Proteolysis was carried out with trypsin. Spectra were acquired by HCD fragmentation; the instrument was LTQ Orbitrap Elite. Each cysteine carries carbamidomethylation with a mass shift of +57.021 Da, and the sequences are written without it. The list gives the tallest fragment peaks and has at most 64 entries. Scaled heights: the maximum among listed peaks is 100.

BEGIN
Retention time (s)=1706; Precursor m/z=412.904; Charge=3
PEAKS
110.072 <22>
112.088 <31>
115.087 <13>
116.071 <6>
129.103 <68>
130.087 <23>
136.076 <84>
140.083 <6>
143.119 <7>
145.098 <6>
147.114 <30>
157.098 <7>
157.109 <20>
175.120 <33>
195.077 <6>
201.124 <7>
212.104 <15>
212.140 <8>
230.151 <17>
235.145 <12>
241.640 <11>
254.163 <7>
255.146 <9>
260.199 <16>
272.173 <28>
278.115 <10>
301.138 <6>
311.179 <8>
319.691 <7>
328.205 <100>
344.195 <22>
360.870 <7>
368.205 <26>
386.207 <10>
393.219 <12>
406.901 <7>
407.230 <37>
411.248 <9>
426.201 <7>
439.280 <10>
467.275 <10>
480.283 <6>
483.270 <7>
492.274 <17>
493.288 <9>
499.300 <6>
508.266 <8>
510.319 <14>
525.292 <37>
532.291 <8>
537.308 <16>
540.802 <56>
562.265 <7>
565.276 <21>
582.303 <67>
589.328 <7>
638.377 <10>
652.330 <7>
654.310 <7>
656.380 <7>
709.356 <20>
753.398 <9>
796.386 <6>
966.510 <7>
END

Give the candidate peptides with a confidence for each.
#1 RPGGVDLNRPR: confident

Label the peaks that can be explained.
[(112.088, "imm R-NH3"), (129.103, "internal GV-CO"), (157.098, "internal GV"), (157.109, "y1-H2O"), (175.120, "y1"), (212.104, "internal PGG"), (254.163, "b2"), (255.146, "y2-NH3"), (272.173, "y2"), (319.691, "y5-NH3++"), (328.205, "y5++"), (360.870, "y10+++"), (368.205, "b4"), (406.901, "precursor-H2O+++"), (407.230, "precursor-NH3+++"), (411.248, "y3-NH3"), (426.201, "internal PGGVD"), (439.280, "a5"), (467.275, "b5"), (483.270, "b9++"), (492.274, "y9++"), (525.292, "y4-NH3"), (532.291, "y10-NH3++"), (540.802, "y10++"), (565.276, "b6-NH3"), (582.303, "b6"), (638.377, "y5-NH3"), (753.398, "y6-NH3"), (966.510, "y9-NH3")]
Another precursor seems to contribute: TKNPSGDGGYLK (3+, m/z 412.88): y1 147.114, b2 230.151, y2 260.199, b3 344.195, y4 480.283, y5 537.308, y6 652.330, y7 709.356, y8 796.386